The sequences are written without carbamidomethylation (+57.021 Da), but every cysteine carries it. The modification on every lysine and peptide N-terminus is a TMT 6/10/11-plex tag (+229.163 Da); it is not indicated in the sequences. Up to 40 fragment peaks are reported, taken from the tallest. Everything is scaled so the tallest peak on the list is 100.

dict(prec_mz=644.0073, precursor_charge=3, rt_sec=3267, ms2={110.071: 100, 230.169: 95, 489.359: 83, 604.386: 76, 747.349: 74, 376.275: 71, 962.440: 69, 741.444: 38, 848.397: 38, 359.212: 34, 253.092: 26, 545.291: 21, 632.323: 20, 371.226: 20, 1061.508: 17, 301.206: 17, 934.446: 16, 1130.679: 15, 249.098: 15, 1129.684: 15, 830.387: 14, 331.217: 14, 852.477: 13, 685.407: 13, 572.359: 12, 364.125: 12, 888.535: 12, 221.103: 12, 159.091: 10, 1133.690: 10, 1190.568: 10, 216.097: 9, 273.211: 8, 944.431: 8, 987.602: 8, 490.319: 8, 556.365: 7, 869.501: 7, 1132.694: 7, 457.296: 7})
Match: EWSDTNVQHDIK [secure, 99%]
Precursor mass error: +0.1 ppm; Bond coverage: 11 of 11; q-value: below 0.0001; Species: Drosophila melanogaster; Neutral mass: 1929.000 Da; Residues the ladder does not order: none
Peaks accounted for: 110.071 = imm. H, 159.091 = imm. W, 216.097 = internal-TN, 230.169 = intact tag, 253.092 = internal-HD, 331.217 = a1, 359.212 = b1, 371.226 = y4²⁺, 376.275 = y1, 489.359 = y2, 545.291 = b2, 604.386 = y3, 632.323 = b3, 741.444 = y4, 747.349 = b4, 830.387 = b5-H2O, 848.397 = b5, 852.477 = y5-NH3, 869.501 = y5, 934.446 = a6, 944.431 = b6-H2O, 962.440 = b6, 1061.508 = b7

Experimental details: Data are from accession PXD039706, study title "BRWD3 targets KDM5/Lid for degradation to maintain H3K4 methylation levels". Sampled organism(s): Drosophila melanogaster. Sample conditions: material: embryos; time: 18-24 h after egg laying; extract: anti-HA immunoprecipitation; mixed conditions: BRWD3-HA IP and Oregon-R control IP, 3 replicates each. enzyme=trypsin. Instrument: Orbitrap Fusion, HCD.